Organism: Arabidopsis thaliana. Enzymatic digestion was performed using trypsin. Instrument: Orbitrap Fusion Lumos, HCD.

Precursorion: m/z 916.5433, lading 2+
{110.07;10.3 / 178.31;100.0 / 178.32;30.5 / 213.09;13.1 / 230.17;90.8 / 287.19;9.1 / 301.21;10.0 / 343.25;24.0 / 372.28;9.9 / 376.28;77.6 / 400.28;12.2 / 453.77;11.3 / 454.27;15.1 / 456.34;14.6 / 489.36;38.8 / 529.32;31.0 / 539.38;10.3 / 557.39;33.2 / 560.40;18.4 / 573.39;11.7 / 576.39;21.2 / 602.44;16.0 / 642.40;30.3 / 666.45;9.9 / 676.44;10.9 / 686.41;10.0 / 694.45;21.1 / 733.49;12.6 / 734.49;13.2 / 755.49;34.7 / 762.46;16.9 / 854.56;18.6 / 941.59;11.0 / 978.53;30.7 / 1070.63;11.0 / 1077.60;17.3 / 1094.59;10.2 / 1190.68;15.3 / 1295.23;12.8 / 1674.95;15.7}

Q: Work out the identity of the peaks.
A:
376.28,y1
489.36,y2
576.39,y3
762.46,y5
978.53,y7
1077.60,y8
1190.68,y9
287.19,b1
400.28,b2
529.32,b3
642.40,b4
755.49,b5
854.56,b6
941.59,b7
1070.63,b8
372.28,a2
230.17,cleaved tag

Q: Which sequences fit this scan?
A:
* [TMT6plex]-GLELLVSEGESIK[TMT6plex] (99%)

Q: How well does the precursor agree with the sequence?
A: +0.7 ppm, based on a calculated m/z of 916.5427.

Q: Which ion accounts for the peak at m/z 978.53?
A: m/z 978.53 corresponds to y7, i.e. the last 7 residues (SEGESIK), charge 1+.